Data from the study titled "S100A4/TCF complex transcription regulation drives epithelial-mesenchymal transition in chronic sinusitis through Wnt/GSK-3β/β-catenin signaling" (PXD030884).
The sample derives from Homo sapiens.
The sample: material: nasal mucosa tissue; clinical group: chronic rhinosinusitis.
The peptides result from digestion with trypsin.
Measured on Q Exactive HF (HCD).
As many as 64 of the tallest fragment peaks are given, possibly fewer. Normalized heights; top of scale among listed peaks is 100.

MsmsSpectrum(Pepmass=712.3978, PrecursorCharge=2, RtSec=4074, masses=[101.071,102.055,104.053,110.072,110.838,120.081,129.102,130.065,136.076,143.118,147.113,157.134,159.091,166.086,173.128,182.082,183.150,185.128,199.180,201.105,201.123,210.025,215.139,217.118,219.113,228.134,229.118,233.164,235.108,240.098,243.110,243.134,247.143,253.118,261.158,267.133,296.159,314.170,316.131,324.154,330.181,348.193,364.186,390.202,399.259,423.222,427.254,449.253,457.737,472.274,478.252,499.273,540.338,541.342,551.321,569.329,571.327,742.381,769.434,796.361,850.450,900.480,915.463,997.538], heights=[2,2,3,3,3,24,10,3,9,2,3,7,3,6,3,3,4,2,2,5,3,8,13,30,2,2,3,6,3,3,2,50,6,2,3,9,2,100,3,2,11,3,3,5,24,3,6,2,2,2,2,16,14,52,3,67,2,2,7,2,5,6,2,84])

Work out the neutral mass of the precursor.
Evaluating 2 × (m/z − 1.00728) gives 1422.781 Da.

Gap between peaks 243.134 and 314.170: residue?
For a gap of 71.036, the match is alanine (A), with residue mass 71.037.

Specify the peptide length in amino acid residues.
The peptide has 13 residues.

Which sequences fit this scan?
LEAIPMSIPPEVK (confident, 99%)

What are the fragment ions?
m/z 102.06: imm(E)
m/z 104.05: imm(M)
m/z 129.10: y1-18
m/z 147.11: y1
m/z 157.13: AI-28 internal
m/z 173.13: SI-28 internal
m/z 185.13: AI internal
m/z 201.12: SI internal
m/z 215.14: a2
m/z 229.12: EV internal
m/z 243.13: b2
m/z 296.16: b3-18
m/z 314.17: b3
m/z 316.13: PMS internal
m/z 324.15: PPE internal
m/z 399.26: a4
m/z 423.22: PPEV internal
m/z 427.25: b4
m/z 472.27: y4
m/z 499.27: y9^2
m/z 551.32: y5-18
m/z 569.33: y5
m/z 742.38: b7
m/z 900.48: y8
m/z 997.54: y9